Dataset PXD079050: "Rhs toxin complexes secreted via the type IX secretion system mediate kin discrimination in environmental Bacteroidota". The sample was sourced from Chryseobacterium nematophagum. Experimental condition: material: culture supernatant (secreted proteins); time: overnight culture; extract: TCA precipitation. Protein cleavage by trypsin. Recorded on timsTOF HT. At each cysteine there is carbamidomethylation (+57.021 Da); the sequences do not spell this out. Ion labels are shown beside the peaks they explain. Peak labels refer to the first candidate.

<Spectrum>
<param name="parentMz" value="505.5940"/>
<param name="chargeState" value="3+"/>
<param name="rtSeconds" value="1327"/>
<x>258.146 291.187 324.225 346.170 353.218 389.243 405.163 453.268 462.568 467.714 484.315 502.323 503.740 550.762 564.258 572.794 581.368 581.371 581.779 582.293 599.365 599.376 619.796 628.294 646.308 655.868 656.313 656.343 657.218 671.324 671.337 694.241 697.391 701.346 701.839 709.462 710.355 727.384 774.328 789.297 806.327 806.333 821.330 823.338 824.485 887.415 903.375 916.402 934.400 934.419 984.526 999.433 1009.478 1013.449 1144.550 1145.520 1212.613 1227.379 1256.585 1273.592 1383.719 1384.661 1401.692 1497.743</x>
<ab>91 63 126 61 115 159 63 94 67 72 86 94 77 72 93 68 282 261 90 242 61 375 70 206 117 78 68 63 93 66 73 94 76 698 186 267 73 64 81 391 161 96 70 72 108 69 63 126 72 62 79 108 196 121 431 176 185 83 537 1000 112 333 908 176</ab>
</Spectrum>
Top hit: none found
Measured neutral mass: 1513.760 Da